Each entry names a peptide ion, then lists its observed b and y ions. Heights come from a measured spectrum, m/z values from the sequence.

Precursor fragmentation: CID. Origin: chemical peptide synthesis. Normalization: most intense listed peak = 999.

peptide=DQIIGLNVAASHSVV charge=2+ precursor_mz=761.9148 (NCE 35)
<pre>
217.15 ... 1 = y2
244.09 ... 83 = b2
304.19 ... 7 = y3
335.68 ... 1 = y7²⁺
357.18 ... 145 = b3
385.21 ... 2 = y8²⁺
441.25 ... 21 = y4
442.24 ... 21 = y9²⁺
470.26 ... 102 = b4
498.78 ... 3 = y10²⁺
527.28 ... 28 = b5
527.29 ... 28 = y11²⁺
528.28 ... 75 = y5
583.83 ... 9 = y12²⁺
599.31 ... 119 = y6
610.33 ... 99 = b12²⁺
640.37 ... 107 = b6
640.37 ... 107 = y13²⁺
653.84 ... 179 = b13²⁺
670.35 ... 88 = y7
703.38 ... 999 = b14²⁺
754.41 ... 3 = b7
769.42 ... 16 = y8
853.48 ... 78 = b8
883.46 ... 118 = y9
924.51 ... 115 = b9
995.55 ... 71 = b10
996.55 ... 73 = y10
1053.57 ... 304 = y11
1082.58 ... 27 = b11
1166.65 ... 158 = y12
1219.64 ... 33 = b12
1279.74 ... 31 = y13
1306.68 ... 29 = b13
1405.74 ... 7 = b14
</pre>

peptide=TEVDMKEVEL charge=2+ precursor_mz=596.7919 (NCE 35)
<pre>
231.10 ... 542 = b2
261.14 ... 136 = y2
309.18 ... 4 = y5²⁺
330.17 ... 185 = b3
360.21 ... 26 = y3
417.19 ... 15 = b7²⁺
432.21 ... 6 = y7²⁺
445.19 ... 104 = b4
481.75 ... 179 = y8²⁺
489.26 ... 41 = y4
531.24 ... 960 = b9²⁺
546.27 ... 12 = y9²⁺
576.23 ... 187 = b5
617.35 ... 209 = y5
704.33 ... 47 = b6
748.39 ... 154 = y6
833.37 ... 101 = b7
863.42 ... 522 = y7
932.44 ... 759 = b8
962.49 ... 999 = y8
1061.48 ... 480 = b9
1091.53 ... 6 = y9
</pre>

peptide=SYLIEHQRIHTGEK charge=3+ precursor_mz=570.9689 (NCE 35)
<pre>
167.09 ... 1 = y3²⁺
217.62 ... 2 = y4²⁺
251.10 ... 113 = b2
276.16 ... 4 = y2
286.15 ... 3 = y5²⁺
333.18 ... 9 = y3
342.69 ... 3 = y6²⁺
364.19 ... 73 = b3
372.19 ... 3 = b6²⁺
420.74 ... 13 = y7²⁺
434.22 ... 19 = y4
436.22 ... 2 = b7²⁺
477.27 ... 21 = b4
484.77 ... 55 = y8²⁺
514.27 ... 30 = b8²⁺
553.30 ... 265 = y9²⁺
571.28 ... 1 = y5
606.31 ... 8 = b5
617.82 ... 134 = y10²⁺
639.34 ... 12 = b10²⁺
674.36 ... 525 = y11²⁺
684.37 ... 12 = y6
689.86 ... 5 = b11²⁺
718.38 ... 15 = b12²⁺
730.90 ... 999 = y12²⁺
743.37 ... 17 = b6
782.90 ... 139 = b13²⁺
812.43 ... 25 = y13²⁺
840.47 ... 2 = y7
871.43 ... 6 = b7
968.53 ... 4 = y8
1027.53 ... 5 = b8
1105.59 ... 1 = y9
1140.62 ... 2 = b9
1234.63 ... 1 = y10
1277.67 ... 1 = b10
</pre>

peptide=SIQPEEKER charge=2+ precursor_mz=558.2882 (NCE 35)
<pre>
175.12 ... 260 = y1
201.12 ... 99 = b2
281.15 ... 10 = y4²⁺
304.16 ... 978 = y2
329.18 ... 149 = b3
394.20 ... 75 = y6²⁺
426.23 ... 10 = b4
432.26 ... 103 = y3
458.23 ... 217 = y7²⁺
471.23 ... 43 = b8²⁺
514.77 ... 72 = y8²⁺
561.30 ... 16 = y4
684.32 ... 20 = b6
690.34 ... 17 = y5
787.39 ... 999 = y6
812.41 ... 536 = b7
915.45 ... 113 = y7
941.46 ... 300 = b8
</pre>

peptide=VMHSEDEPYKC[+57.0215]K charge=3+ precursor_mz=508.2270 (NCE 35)
<pre>
147.11 ... 2 = y1
154.08 ... 1 = y2²⁺
184.59 ... 1 = b3²⁺
218.12 ... 3 = y3²⁺
228.11 ... 2 = b4²⁺
231.12 ... 65 = b2
292.63 ... 13 = b5²⁺
299.65 ... 11 = y4²⁺
307.14 ... 51 = y2
350.14 ... 45 = b6²⁺
368.18 ... 115 = b3
414.66 ... 21 = b7²⁺
435.24 ... 44 = y3
455.21 ... 26 = b4
463.19 ... 44 = b8²⁺
470.22 ... 163 = y7²⁺
534.74 ... 47 = y8²⁺
578.25 ... 361 = y9²⁺
584.25 ... 35 = b5
598.30 ... 110 = y4
646.78 ... 999 = y10²⁺
688.78 ... 23 = b11²⁺
695.35 ... 138 = y5
699.28 ... 451 = b6
712.30 ... 224 = y11²⁺
824.40 ... 28 = y6
828.32 ... 118 = b7
925.37 ... 1 = b8
939.42 ... 12 = y7
1068.47 ... 13 = y8
1088.44 ... 5 = b9
1155.50 ... 12 = y9
1216.53 ... 2 = b10
</pre>

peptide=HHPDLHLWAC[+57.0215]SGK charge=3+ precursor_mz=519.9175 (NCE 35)
<pre>
147.11 ... 5 = y1
204.13 ... 12 = y2
226.10 ... 78 = y4²⁺
244.11 ... 59 = b4²⁺
275.13 ... 307 = b2
291.17 ... 25 = y3
354.66 ... 15 = y6²⁺
369.18 ... 318 = b6²⁺
372.18 ... 111 = b3
425.72 ... 199 = b7²⁺
451.20 ... 41 = y4
487.20 ... 563 = b4
522.23 ... 9 = y5
536.27 ... 999 = y9²⁺
554.28 ... 43 = b9²⁺
593.79 ... 30 = y10²⁺
600.29 ... 96 = b5
634.29 ... 46 = b10²⁺
642.31 ... 962 = y11²⁺
677.81 ... 11 = b11²⁺
706.32 ... 32 = b12²⁺
708.31 ... 312 = y6
710.84 ... 150 = y12²⁺
737.35 ... 52 = b6
821.40 ... 253 = y7
850.43 ... 8 = b7
958.46 ... 6 = y8
1036.51 ... 4 = b8
1071.54 ... 3 = y9
1186.57 ... 6 = y10
1283.62 ... 5 = y11
</pre>